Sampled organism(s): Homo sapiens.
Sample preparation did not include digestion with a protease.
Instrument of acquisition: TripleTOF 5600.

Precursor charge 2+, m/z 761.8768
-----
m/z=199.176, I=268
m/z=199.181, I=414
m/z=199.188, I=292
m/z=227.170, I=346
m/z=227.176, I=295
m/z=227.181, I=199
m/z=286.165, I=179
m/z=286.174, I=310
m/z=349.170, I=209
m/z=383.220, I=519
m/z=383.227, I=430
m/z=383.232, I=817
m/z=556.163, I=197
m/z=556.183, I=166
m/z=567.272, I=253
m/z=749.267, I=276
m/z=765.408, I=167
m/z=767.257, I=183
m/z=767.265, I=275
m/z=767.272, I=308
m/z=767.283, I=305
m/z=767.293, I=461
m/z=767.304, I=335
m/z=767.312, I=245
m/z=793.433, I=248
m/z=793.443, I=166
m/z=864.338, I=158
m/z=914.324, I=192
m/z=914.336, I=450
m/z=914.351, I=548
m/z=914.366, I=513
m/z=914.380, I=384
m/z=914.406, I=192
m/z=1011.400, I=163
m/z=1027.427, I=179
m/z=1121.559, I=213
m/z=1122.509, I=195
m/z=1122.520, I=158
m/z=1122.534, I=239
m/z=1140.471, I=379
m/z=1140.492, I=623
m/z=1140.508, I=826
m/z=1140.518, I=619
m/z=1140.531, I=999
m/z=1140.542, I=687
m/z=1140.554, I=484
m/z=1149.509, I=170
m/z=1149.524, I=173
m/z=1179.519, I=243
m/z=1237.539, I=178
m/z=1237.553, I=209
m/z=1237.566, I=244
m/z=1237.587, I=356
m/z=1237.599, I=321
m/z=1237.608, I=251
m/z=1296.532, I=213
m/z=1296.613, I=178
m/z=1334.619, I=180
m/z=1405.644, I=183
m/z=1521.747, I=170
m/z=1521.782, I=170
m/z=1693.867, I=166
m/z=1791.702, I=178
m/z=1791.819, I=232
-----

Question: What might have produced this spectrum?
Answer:
* IIFPNHACEDPPAV - 0.99

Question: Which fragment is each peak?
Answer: y3 (286.174), y4 (383.227), y11 (1149.509), y12 (1296.532), b2 (227.176), b7 (793.433), b10 (1140.518), b11 (1237.566), b12 (1334.619), b13 (1405.644), b10-H2O (1122.509), a2 (199.181)

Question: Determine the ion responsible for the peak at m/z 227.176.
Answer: The peak at m/z 227.176 comes from b2, that is, the first 2 residues (II), charge 1+.

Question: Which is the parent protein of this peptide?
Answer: Low-density lipoprotein receptor-related protein 10 (LRP10, Q7Z4F1), residues 21 to 34.